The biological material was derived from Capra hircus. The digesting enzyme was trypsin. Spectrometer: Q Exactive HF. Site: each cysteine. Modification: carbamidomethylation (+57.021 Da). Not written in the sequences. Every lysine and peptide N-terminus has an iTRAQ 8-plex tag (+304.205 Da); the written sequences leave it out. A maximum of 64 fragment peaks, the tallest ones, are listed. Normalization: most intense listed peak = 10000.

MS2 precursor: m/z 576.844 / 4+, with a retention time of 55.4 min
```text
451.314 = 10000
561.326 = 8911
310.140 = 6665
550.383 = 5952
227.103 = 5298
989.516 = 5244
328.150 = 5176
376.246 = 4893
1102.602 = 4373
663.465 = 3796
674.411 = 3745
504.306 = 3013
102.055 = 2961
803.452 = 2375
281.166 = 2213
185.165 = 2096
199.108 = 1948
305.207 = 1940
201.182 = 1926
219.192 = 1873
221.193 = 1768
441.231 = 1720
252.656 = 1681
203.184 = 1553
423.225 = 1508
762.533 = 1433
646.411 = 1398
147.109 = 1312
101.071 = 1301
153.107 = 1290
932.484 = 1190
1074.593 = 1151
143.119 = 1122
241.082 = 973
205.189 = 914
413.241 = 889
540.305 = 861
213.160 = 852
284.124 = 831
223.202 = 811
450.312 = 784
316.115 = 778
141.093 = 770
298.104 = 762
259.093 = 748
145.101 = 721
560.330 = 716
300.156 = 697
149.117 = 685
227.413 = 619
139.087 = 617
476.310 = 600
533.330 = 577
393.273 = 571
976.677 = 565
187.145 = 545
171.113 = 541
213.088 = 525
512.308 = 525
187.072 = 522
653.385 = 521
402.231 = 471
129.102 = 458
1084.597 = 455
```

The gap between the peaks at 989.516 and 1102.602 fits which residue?
The spacing of 113.086 matches leucine or isoleucine (L/I), whose residue mass is 113.084.

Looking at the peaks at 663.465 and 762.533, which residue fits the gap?
The difference is 99.068, which corresponds to valine (V), residue mass 99.068.

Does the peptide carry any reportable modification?
None to report.

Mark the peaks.
101.071 Q immonium, 102.055 E immonium, 171.113 internal GL, 185.165 internal LV-CO, 187.072 internal EG, 199.108 internal PE-CO, 213.160 internal LV, 227.103 internal PE, 241.082 internal EE-H2O, 259.093 internal EE, 300.156 internal GLE, 310.140 internal PET-H2O, 316.115 internal EEG, 328.150 internal PET, 376.246 b1+, 441.231 internal LPET, 451.314 y1+, 476.310 a2+, 504.306 b2+, 533.330 a3+, 550.383 y2+, 561.326 b3+, 646.411 a4+, 653.385 internal PETLVL, 663.465 y3+, 674.411 b4+, 762.533 y4+, 803.452 b5+, 932.484 b6+, 976.677 y6+, 989.516 b7+, 1084.597 b8-H2O+, 1102.602 b8+

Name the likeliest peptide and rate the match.
AQGLEEGLPETLVLVK
How sure: very strong, 99%
Lower-ranked matches: none in contention

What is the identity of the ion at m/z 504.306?
Identity of m/z 504.306: b2+ - the first 2 residues (AQ), charge 1+.

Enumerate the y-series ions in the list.
y1, y2, y3, y4 and y6.